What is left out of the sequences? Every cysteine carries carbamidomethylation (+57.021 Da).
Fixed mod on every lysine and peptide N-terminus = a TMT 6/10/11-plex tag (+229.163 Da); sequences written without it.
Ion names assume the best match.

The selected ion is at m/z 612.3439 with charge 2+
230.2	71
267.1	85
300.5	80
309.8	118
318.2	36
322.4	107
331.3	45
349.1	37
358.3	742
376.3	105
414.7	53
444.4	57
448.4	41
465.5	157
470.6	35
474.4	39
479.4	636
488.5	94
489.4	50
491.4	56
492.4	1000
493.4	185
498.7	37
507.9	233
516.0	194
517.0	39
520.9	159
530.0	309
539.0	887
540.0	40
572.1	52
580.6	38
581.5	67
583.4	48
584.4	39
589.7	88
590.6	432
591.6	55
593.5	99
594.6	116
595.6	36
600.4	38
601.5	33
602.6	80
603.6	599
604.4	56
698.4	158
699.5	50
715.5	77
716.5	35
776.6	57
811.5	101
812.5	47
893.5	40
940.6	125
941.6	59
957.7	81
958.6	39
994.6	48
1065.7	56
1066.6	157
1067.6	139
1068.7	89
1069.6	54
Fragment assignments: y2 (267.1) | b1 (331.3) | b4++ (358.3) | b2 (444.4) | b6++ (479.4) | b7++ (530.0) | b3-NH3 (583.4) | b3 (600.4) | p-H2O++ (603.6) | b4-NH3 (698.4) | b4-NH3 M+1 (699.5) | b4 (715.5) | b4 M+1 (716.5) | b5-NH3 (811.5) | b5-NH3 M+1 (812.5) | y7 (893.5) | b6-NH3 (940.6) | b6-NH3 M+1 (941.6) | b6 (957.7) | b6 M+1 (958.6)
Possible identities:
1. TLRDIETF (0.99)
Modified residues: only the fixed ones
Calculated monoisotopic mass: 1222.6760 Da
Intensity explained: 37%
Bonds covered: 6 of 7
Protein: Eukaryotic initiation factor 4A-I (EIF4A1, P60842)
Protein's organism: Homo sapiens
Observed mass: 1222.673 Da
Specificity: one end was not made by the enzyme
Residues whose order the peaks leave open: I5-E6

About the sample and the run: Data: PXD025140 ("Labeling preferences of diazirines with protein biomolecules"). The analysed material came from Homo sapiens. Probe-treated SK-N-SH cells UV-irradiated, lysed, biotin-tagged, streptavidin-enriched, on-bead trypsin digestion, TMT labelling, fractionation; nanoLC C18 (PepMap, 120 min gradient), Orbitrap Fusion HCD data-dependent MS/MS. Sample details: strain: SK-N-SH; material: cells; extract: streptavidin enrichment of probe-labelled proteins, tryptic peptides; fraction: fraction 3. The peptides come from proteins digested with trypsin. Fragmentation: CID; instrument: Orbitrap Fusion. MS2 resolution: low (0.5 m/z tolerance).